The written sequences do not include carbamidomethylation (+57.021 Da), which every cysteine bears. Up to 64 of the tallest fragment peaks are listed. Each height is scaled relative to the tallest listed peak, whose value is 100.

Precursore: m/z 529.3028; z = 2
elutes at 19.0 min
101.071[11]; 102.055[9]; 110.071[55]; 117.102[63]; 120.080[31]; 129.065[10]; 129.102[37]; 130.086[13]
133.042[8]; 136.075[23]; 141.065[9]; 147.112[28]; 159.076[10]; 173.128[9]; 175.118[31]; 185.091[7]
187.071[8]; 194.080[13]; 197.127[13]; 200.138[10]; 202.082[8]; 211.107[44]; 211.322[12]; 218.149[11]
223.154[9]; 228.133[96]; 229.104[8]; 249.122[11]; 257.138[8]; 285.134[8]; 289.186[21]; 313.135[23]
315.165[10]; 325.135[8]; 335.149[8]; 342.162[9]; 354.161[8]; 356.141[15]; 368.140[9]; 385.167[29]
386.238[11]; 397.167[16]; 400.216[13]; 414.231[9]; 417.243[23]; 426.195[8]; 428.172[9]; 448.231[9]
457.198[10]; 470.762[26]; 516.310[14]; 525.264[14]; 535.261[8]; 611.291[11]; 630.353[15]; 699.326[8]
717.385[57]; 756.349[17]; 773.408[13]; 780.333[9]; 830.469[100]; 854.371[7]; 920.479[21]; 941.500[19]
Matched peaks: 147.112 [y1 +K], 218.149 [y2 +A], 289.186 [y3 +A], 417.243 [y4 +Q], 516.310 [y5 +V], 630.353 [y6 +N], 717.385 [y7 +S], 830.469 [y8 +L], 228.133 [b2 +VQ], 129.102 [y1-H2O], 130.086 [y1-NH3], 400.216 [y4-NH3], 941.500 [y9-NH3], 470.762 [y9-H2O^2], 211.107 [b2-NH3], 525.264 [b5-NH3], 200.138 [a2], 202.082 [int(SN)], 315.165 [int(LSN)], 414.231 [int(LSNV)], 101.071 [imm. Q]
Sequence: VQLSNVQAAK (very high, 99%)
PTMs: none; Molecular formula: C45H80N14O15; Error: -1.6 ppm; Share of listed intensity explained: 48%; Cleavages seen: 8 of 9; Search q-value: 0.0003; Protein match: T-complex protein 1 subunit gamma (LOC116306122, A0A6P8IY04); Protein positions: 18-27; Observed mass: 1056.591 Da; Order not fixed by the main ion series: V1-Q2

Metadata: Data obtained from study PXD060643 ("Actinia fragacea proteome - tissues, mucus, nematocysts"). The sample is from Actinia fragacea. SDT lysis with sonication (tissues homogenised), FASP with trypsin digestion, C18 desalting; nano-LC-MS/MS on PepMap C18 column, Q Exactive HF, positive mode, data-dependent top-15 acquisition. Protein digestion was performed with trypsin. Mass spectrometer: Q Exactive HF. Fragmentation method: HCD.